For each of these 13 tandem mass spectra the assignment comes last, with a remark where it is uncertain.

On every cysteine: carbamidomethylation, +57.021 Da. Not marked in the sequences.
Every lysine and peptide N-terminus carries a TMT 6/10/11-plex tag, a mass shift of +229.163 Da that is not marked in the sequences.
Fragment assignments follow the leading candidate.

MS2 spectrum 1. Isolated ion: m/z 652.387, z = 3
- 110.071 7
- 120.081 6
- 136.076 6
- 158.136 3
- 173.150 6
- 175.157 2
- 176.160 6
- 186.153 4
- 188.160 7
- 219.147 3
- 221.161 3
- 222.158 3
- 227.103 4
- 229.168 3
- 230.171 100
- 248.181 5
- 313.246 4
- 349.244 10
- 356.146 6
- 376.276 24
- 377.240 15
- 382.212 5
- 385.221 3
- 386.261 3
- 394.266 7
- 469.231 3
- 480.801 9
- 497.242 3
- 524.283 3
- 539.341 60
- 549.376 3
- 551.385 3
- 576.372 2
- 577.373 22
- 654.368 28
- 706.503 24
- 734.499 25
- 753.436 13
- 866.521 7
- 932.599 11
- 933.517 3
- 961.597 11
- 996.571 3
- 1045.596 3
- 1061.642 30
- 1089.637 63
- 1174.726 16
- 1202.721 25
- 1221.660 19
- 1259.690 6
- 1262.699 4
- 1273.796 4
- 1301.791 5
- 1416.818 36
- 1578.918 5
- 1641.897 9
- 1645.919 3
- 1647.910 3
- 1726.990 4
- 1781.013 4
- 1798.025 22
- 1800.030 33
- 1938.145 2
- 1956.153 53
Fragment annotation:
y1 +K: 376.276
y2 +Y: 539.341
y3 +D: 654.368
y4 +V: 753.436
y5 +L: 866.521
y8 +PEE: 1221.660
y9 +K: 1578.918
b1 +F: 377.240
b2 +K: 734.499
b4²⁺ +PE: 480.801
b5 +E: 1089.637
b6 +L: 1202.721
b7 +V: 1301.791
b8 +D: 1416.818
a1: 349.244
a2: 706.503
a5: 1061.642
a6: 1174.726
a7: 1273.796
internal PE: 227.103
internal PEE: 356.146
internal PEEL: 469.231
imm F: 120.081
imm Y: 136.076
cleaved tag: 230.171
Ranking:
  FKPEELVDYK: secure, 99%
Chemical formula: C84[13C]12H150N15[15N]3O24

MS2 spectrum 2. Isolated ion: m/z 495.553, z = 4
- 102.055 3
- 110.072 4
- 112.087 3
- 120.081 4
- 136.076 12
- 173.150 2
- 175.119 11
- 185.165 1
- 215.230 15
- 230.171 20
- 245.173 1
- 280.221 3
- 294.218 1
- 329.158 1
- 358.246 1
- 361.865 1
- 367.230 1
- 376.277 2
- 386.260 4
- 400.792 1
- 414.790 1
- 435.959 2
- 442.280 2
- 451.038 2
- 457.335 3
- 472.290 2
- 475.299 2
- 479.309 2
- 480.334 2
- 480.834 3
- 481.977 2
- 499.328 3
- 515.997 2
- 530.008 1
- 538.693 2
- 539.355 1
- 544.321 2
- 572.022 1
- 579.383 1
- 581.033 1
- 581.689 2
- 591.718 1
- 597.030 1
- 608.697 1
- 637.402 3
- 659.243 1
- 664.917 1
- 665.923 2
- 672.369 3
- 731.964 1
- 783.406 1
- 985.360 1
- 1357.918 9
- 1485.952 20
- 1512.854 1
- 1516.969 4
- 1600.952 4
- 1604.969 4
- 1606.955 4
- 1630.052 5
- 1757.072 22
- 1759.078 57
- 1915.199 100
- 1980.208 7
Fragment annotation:
y1 +R: 175.119
b1²⁺ +K: 294.218
b2²⁺ +Q: 358.246
b3²⁺ +L: 414.790
b4²⁺ +E: 479.309
b6³⁺ +KE: 481.977
y4-CH4SO: 472.290
imm E: 102.055
imm R-NH3: 112.087
cleaved tag: 230.171
Ranking:
  KQLEKETLM[Oxidation]R: probable, 90%
Chemical formula: C78[13C]12H158N19[15N]3O24S; From protein: Lamin-B2 (LMNB2, Q03252); Protein positions: 196-205

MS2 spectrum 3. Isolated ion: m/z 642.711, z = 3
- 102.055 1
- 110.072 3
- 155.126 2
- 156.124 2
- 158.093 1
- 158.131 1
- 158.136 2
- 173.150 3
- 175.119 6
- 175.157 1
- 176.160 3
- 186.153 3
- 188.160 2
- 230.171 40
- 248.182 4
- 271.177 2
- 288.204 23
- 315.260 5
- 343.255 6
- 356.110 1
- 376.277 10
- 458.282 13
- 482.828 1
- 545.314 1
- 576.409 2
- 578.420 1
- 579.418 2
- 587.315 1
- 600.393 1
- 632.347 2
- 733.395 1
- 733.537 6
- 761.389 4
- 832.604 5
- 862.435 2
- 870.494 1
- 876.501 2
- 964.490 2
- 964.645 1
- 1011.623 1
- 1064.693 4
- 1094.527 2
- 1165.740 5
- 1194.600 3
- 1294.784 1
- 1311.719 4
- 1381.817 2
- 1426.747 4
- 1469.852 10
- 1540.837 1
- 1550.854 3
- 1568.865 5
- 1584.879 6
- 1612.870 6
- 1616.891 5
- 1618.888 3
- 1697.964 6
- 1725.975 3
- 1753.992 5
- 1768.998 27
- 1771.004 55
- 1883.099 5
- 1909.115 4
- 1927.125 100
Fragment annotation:
y1 +K: 376.277
y2 +K: 733.537
y3 +V: 832.604
y5 +TM: 1064.693
y6 +T: 1165.740
y7 +E: 1294.784
y8 +S: 1381.817
b1 +L: 343.255
b2 +D: 458.282
b3 +S: 545.314
b4 +S: 632.347
b5 +E: 761.389
b6 +T: 862.435
b8 +TM: 1094.527
b10 +VK: 1550.854
a1: 315.260
a5: 733.395
imm E: 102.055
cleaved tag: 230.171
Ranking:
  LDSSETTMVKK: secure, 99%
Chemical formula: C75[13C]12H151N16[15N]3O26S; From protein: SUMO-activating enzyme subunit 1 (SAE1, Q9UBE0); Protein positions: 199-209

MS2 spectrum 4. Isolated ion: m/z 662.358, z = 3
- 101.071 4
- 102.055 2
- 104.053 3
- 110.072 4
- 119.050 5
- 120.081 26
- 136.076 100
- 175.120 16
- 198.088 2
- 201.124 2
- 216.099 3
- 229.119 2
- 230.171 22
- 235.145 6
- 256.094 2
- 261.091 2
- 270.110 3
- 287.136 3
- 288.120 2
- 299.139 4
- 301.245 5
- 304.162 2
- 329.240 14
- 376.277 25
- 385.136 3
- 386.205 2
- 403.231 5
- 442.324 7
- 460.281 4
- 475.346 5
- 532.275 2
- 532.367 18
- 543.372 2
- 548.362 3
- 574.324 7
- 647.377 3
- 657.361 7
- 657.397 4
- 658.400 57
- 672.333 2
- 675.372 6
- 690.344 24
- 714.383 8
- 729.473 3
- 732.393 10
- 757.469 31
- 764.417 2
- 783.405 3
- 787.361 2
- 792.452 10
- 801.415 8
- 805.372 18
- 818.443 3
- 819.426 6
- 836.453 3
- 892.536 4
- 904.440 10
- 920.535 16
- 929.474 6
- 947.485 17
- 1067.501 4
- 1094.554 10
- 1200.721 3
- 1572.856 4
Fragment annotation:
y1 +K: 376.277
y2 +V: 475.346
y3 +G: 532.367
y5 +ME: 792.452
b1 +V: 329.240
b2 +M: 460.281
b3 +N: 574.324
b4 +T: 675.372
b5 +G: 732.393
b6 +S: 819.426
b7 +Q: 947.485
b8 +F: 1094.554
b4-H2O: 657.361
b5-H2O: 714.383
b6-H2O: 801.415
b7-H2O: 929.474
a1: 301.245
a4: 647.377
imm Q: 101.071
imm E: 102.055
imm M: 104.053
imm F: 120.081
cleaved tag: 230.171
Ranking:
  VMNTGSQFVMEGVK: secure, 99%
Chemical formula: C81[13C]8H147N19[15N]2O25S2; From protein: Sec1 family domain-containing protein 1 (SCFD1, Q8WVM8); Protein positions: 523-536

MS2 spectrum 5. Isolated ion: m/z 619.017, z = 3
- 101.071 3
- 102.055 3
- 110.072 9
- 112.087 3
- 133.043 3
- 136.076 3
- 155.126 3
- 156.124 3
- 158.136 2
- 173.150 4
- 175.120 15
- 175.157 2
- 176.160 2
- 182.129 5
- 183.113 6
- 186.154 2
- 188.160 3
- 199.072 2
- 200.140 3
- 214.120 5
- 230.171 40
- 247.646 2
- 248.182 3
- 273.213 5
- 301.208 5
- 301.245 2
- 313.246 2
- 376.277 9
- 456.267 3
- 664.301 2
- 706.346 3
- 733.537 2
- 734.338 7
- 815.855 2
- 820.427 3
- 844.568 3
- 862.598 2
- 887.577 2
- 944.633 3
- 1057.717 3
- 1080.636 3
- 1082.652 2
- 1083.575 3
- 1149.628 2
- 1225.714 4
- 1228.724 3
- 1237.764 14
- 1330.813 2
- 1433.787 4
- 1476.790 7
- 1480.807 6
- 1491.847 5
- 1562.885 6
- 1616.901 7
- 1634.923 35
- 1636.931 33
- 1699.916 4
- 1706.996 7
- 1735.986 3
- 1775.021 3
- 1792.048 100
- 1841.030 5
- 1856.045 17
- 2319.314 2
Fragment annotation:
y1 +K: 376.277
y2 +K: 733.537
b1 +A: 301.208
b5: 734.338
y3-NH3: 844.568
y4-CH4SO: 944.633
y5-CH4SO: 1057.717
y8-CH4SO: 1330.813
a1: 273.213
imm Q: 101.071
imm E: 102.055
imm C(cam): 133.043
cleaved tag: 230.171
Ranking:
  ACGSEIM[Oxidation]QKK: probable, 90%
Chemical formula: C70[13C]12H142N17[15N]3O23S2; From protein: Desmoplakin (DSP, P15924); Protein positions: 1279-1288

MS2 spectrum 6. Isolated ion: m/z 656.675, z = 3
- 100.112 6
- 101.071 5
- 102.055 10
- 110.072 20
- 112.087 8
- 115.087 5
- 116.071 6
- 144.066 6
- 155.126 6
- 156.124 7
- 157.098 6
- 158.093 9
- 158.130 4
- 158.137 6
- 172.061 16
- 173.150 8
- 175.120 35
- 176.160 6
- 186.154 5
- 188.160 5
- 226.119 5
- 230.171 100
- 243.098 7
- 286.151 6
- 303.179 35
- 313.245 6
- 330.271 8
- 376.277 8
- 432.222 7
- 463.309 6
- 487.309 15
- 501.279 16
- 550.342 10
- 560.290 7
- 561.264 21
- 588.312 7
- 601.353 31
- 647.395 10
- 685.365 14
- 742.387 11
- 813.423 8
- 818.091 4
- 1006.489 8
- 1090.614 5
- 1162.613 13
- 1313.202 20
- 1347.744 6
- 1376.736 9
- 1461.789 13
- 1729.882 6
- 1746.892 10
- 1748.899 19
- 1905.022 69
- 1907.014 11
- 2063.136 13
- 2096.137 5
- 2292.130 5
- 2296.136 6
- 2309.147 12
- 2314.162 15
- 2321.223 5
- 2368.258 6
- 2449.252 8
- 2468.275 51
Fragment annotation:
y1 +R: 175.120
y1-NH3: 158.093
y8-H2O²⁺: 588.312
imm Q: 101.071
imm E: 102.055
imm R-NH3: 112.087
cleaved tag: 230.171
Ranking:
  ESLSEEEAQKM[Oxidation]GR: uncertain, 60%
  YTCRAENRLGSQQR: outside chance, 10%
  another sequence or form: outside chance, 30%

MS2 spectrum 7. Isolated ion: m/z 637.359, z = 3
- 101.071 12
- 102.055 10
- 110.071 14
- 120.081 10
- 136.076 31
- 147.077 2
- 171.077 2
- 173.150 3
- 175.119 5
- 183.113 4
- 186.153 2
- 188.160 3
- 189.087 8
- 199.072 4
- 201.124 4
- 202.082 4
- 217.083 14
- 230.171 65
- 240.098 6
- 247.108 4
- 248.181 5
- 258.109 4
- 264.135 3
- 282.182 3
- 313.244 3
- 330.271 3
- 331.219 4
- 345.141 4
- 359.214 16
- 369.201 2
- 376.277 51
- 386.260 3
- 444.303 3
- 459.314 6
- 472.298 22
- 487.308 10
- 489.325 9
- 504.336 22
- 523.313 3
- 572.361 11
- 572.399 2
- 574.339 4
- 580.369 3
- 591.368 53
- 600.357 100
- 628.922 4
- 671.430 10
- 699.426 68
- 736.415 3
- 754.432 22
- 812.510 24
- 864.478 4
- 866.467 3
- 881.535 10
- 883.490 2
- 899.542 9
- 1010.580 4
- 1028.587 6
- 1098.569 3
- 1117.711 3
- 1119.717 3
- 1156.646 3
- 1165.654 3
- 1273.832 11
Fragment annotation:
y1 +K: 376.277
y2 +Q: 504.336
y3 +S: 591.368
y4 +Y: 754.432
y7 +SEQ: 1098.569
b1 +E: 359.214
b2 +L: 472.298
b3 +Q: 600.357
b4 +V: 699.426
b5 +L: 812.510
b6 +S: 899.542
b7 +E: 1028.587
b8 +Q: 1156.646
y2-NH3: 487.308
y3-NH3: 574.339
y4-H2O: 736.415
y5-H2O: 864.478
b6-H2O: 881.535
b7-H2O: 1010.580
a1: 331.219
a2: 444.303
a3: 572.361
a4: 671.430
internal LS-H2O: 183.113
internal SE-CO: 189.087
internal SE-H2O: 199.072
internal LS: 201.124
internal SE: 217.083
internal EQ-H2O: 240.098
internal EQ: 258.109
internal SEQ: 345.141
imm Q: 101.071
imm E: 102.055
imm Y: 136.076
cleaved tag: 230.171
Ranking:
  ELQVLSEQYSQK: secure, 99%
Chemical formula: C79[13C]8H142N18[15N]2O27; From protein: TRIO and F-actin-binding protein (TRIOBP, Q9H2D6); Protein positions: 2201-2212

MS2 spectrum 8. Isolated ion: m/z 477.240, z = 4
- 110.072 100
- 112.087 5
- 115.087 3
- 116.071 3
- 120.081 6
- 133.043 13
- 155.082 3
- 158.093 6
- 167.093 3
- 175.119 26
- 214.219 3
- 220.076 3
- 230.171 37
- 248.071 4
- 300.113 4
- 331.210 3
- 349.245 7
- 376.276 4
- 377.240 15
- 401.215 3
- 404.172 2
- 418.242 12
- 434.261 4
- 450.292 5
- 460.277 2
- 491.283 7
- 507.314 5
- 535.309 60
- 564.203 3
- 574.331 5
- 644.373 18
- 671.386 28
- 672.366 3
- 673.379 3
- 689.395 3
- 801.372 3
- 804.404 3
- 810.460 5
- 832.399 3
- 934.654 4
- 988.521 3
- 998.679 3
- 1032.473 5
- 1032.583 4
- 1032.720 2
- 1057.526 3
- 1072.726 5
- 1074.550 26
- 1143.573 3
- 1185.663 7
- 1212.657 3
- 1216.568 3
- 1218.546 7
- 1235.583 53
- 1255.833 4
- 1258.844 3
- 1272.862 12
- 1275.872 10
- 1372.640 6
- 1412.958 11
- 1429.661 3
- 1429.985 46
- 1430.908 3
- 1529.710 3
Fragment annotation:
y1 +R: 175.119
y3 +GV: 331.210
y4 +S: 418.242
y6 +GV: 574.331
y7 +P: 671.386
y10 +SCR: 1074.550
y14: 1529.710
b1 +F: 377.240
b3 +TG: 535.309
b4 +H: 672.366
b5 +C: 832.399
y1-NH3: 158.093
y4-NH3: 401.215
y8-NH3: 810.460
y10-NH3: 1057.526
y11-H2O: 1216.568
b2-H2O: 460.277
b8-NH3: 1218.546
a1: 349.245
a2: 450.292
a3: 507.314
a4: 644.373
a5: 804.404
internal PG: 155.082
internal CS-CO: 220.076
internal CS: 248.071
internal SCR: 404.172
internal CSCR: 564.203
imm H: 110.072
imm R-NH3: 112.087
imm F: 120.081
imm C(cam): 133.043
cleaved tag: 230.171
Ranking:
  FTGHCSCRPGVSGVR: secure, 99%
Chemical formula: C76[13C]4H129N26[15N]O23S2; From protein: Laminin subunit beta-2 (LAMB2, P55268); Protein positions: 1158-1172

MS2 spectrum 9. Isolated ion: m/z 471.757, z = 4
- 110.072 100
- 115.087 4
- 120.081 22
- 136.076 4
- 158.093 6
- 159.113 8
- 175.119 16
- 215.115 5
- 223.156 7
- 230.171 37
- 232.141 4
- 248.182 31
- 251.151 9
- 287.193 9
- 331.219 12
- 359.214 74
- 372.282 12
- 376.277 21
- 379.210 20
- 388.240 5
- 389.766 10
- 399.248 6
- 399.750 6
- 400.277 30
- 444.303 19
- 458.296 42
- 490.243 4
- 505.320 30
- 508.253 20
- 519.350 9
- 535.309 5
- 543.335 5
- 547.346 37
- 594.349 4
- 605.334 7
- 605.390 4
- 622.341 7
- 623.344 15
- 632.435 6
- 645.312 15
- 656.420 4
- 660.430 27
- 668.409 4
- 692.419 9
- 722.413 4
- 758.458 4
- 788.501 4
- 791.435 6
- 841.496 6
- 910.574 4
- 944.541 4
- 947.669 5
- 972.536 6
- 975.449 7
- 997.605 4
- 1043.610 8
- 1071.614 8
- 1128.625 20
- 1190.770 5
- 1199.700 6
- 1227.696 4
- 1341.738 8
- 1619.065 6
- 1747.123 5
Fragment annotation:
y1 +R: 175.119
y2 +G: 232.141
y3 +F: 379.210
y4 +E: 508.253
y5 +H: 645.312
b1 +G: 287.193
b2 +I: 400.277
b3 +F: 547.346
b4 +L: 660.430
b5²⁺ +H: 399.248
b6 +L: 910.574
b7 +S: 997.605
y1-NH3: 158.093
y2-NH3: 215.115
y4-H2O: 490.243
a2: 372.282
a3: 519.350
a4: 632.435
internal LH-CO: 223.156
internal LH: 251.151
imm H: 110.072
imm F: 120.081
cleaved tag: 230.171
Ranking:
  GIFLHLSNQHEFGR: secure, 99%
Chemical formula: C83[13C]4H131N24[15N]O22; From protein: Multifunctional procollagen lysine hydroxylase and glycosyltransferase LH3 (PLOD3, O60568); Protein positions: 501-514

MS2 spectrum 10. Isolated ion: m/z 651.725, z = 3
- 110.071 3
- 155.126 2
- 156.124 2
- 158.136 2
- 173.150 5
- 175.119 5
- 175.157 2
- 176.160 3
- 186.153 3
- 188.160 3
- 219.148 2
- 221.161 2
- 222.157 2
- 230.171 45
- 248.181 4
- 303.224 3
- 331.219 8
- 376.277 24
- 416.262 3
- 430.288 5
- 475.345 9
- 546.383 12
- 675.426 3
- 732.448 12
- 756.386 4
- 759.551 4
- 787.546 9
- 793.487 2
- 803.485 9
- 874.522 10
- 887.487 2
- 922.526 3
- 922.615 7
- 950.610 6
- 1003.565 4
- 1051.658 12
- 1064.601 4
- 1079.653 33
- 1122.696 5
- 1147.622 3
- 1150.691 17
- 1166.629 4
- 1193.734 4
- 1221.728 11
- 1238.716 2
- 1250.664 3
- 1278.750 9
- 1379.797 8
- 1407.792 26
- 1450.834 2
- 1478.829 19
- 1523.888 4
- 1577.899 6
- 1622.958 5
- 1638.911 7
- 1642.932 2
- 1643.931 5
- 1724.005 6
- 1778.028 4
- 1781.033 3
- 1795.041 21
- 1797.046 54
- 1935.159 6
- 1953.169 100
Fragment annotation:
y1 +K: 376.277
y2 +V: 475.345
y3 +A: 546.383
y4 +E: 675.426
y5 +G: 732.448
y6 +A: 803.485
y7 +A: 874.522
y8 +E: 1003.565
y9 +Y: 1166.629
y10 +K: 1523.888
y11 +V: 1622.958
b1 +T: 331.219
b2 +V: 430.288
b3 +K: 787.546
b4 +Y: 950.610
b5 +E: 1079.653
b6 +A: 1150.691
b7 +A: 1221.728
b8 +G: 1278.750
b9 +E: 1407.792
b10 +A: 1478.829
b11 +V: 1577.899
a1: 303.224
a3: 759.551
a4: 922.615
a5: 1051.658
a6: 1122.696
a7: 1193.734
a9: 1379.797
a10: 1450.834
p: 1953.169
cleaved tag: 230.171
Ranking:
  TVKYEAAGEAVK: secure, 99%
Chemical formula: C80[13C]12H152N17[15N]3O25; From protein: NF-kappa-B-repressing factor (NKRF, O15226); Protein positions: 498-509

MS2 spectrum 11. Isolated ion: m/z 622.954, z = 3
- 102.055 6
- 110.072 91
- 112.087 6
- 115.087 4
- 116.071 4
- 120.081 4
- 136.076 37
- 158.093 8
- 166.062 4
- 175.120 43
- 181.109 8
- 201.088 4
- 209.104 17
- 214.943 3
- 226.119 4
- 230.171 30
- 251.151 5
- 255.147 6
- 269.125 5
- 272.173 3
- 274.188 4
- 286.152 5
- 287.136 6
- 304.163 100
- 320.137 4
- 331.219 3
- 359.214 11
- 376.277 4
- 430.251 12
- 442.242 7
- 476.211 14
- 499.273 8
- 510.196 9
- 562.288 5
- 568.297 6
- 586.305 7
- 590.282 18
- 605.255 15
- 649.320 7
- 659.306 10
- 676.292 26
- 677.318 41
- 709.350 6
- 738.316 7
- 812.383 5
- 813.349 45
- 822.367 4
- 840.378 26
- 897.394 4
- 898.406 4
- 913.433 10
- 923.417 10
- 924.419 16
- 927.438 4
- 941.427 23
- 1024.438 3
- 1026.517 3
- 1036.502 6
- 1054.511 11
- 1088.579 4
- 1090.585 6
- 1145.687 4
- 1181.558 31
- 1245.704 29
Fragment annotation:
y1 +R: 175.120
y2 +E: 304.163
y4 +GD: 476.211
y5 +E: 605.255
y6 +A: 676.292
y7 +H: 813.349
b1 +E: 359.214
b2 +A: 430.251
b3 +C: 590.282
b4 +S: 677.318
b5 +Y: 840.378
b6 +T: 941.427
b7 +I: 1054.511
y1-NH3: 158.093
y2-H2O: 286.152
y2-NH3: 287.136
b4-H2O: 659.306
b5-H2O: 822.367
b6-H2O: 923.417
b7-H2O: 1036.502
a1: 331.219
a3: 562.288
a4: 649.320
a5: 812.383
a6: 913.433
a7: 1026.517
internal HA-CO: 181.109
internal AE: 201.088
internal HA: 209.104
internal IH: 251.151
imm E: 102.055
imm H: 110.072
imm R-NH3: 112.087
imm Y: 136.076
cleaved tag: 230.171
Ranking:
  EACSYTIHAEGDER: secure, 99%
Chemical formula: C74[13C]4H120N21[15N]O29S; From protein: Malonate--CoA ligase ACSF3, mitochondrial (ACSF3, Q4G176); Protein positions: 397-410

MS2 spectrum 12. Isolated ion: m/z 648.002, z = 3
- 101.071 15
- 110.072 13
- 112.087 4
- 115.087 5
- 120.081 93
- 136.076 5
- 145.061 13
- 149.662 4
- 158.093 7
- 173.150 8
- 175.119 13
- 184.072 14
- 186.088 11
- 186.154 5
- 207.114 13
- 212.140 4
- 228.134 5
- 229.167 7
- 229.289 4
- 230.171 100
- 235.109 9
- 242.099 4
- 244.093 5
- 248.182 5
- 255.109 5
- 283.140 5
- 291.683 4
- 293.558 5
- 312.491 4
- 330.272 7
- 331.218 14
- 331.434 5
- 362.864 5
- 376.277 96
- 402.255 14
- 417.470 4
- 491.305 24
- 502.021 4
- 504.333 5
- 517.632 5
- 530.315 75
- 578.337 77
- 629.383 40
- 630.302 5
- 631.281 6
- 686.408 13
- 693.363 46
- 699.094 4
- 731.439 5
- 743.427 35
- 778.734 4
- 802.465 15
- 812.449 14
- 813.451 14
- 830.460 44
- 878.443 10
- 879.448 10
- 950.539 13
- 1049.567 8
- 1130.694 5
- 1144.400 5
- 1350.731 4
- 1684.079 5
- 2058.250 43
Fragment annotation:
y1 +K: 376.277
y2 +D: 491.305
y3 +S: 578.337
y4 +D: 693.363
y6 +GQ: 878.443
b1 +T: 331.218
b2 +A: 402.255
b3 +Q: 530.315
b4 +V: 629.383
b5 +G: 686.408
b6 +G: 743.427
b7 +S: 830.460
b7-H2O: 812.449
a7: 802.465
internal GS: 145.061
internal GQ-CO: 158.093
internal GQ: 186.088
internal SF-CO: 207.114
internal QV: 228.134
internal SF: 235.109
internal QD: 244.093
imm Q: 101.071
imm F: 120.081
cleaved tag: 230.171
b7-H2O M+1: 813.451
y6 M+1: 879.448
Ranking:
  TAQVGGSFSGQDSDK: secure, 99%
Chemical formula: C76[13C]8H134N20[15N]2O30; From protein: Inositol 1,4,5-trisphosphate-gated calcium channel ITPR2 (ITPR2, Q14571); Protein positions: 1723-1737

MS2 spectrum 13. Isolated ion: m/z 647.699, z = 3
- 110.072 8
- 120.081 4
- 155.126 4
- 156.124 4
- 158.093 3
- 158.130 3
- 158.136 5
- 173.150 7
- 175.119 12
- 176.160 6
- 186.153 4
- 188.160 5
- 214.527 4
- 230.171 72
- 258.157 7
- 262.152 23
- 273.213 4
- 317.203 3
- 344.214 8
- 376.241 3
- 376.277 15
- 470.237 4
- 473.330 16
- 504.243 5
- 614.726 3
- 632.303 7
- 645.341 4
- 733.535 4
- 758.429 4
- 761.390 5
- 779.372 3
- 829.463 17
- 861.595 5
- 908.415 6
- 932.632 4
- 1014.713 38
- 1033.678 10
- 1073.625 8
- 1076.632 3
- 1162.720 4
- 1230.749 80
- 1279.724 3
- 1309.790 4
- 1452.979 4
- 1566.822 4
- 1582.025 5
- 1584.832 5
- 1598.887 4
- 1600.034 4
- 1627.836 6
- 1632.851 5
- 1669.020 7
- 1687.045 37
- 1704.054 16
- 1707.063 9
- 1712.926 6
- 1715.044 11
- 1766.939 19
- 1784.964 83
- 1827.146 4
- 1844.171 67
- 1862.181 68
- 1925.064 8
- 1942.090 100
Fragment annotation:
y1 +K: 376.277
y2 +K: 733.535
y3 +Q: 861.595
y4 +A: 932.632
y5 +T: 1033.678
y6 +E: 1162.720
y7 +F: 1309.790
b1 +N: 344.214
b2 +C: 504.243
b3 +Q: 632.303
b4 +F: 779.372
b5 +E: 908.415
imm F: 120.081
cleaved tag: 230.171
Ranking:
  NCQFETAQKK: probable, 90%
Chemical formula: C76[13C]12H144N19[15N]3O24S; From protein: Disintegrin and metalloproteinase domain-containing protein 17 (ADAM17, P78536); Protein positions: 524-533

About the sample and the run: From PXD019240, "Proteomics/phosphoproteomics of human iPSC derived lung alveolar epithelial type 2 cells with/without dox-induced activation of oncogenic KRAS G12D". Sample species: Homo sapiens. Protein digestion was performed with trypsin. The measurements were made on Q Exactive HF-X. Where isotope peaks gave a fragment's charge, it was converted to its singly charged m/z.